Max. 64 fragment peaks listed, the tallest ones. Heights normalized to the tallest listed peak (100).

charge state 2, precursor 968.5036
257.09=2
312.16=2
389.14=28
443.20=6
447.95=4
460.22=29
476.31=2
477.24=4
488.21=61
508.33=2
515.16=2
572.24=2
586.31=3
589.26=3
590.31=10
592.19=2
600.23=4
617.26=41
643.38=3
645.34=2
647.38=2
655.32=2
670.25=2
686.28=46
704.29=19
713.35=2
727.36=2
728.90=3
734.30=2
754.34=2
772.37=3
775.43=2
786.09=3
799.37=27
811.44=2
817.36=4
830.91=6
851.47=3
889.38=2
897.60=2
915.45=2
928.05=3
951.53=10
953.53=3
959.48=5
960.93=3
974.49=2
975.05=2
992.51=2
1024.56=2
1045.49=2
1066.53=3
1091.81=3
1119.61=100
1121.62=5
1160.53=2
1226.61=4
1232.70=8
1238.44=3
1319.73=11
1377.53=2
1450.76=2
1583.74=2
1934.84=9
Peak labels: 477.24 [y5+], 590.31 [y6+], 951.53 [y9+], 1119.61 [y11+], 1232.70 [y12+], 1319.73 [y13+], 389.14 [b3+], 488.21 [b4+], 617.26 [b5+], 704.29 [b6+], 817.36 [b7+], 257.09 [b2-H2O+], 600.23 [b5-NH3+], 686.28 [b6-H2O+], 799.37 [b7-H2O+], 589.26 [a5+], 959.48 [p-H2O++], 643.38 [int. PATFIL]
Best candidate: (pyro)-QYNVESIPATFILDASGK
Reliability: very likely, 90%
Also possible: none found
Mods: cyclisation to pyroglutamate on the N-terminus; Chemical formula: C88H134N20O29; Theoretical neutral mass: 1934.9626 Da; Precursor error: +15.5 ppm; Intensity explained: 72%; Bonds covered: 8 of 17; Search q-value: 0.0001; Order not fixed by the main ion series: Q1-N3, P8-A9, T10-I12, D14-K18

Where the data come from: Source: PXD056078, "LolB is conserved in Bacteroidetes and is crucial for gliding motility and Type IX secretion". Sampled organism(s): Flavobacterium johnsoniae. The protease used was trypsin. The spectra were recorded on timsTOF Pro.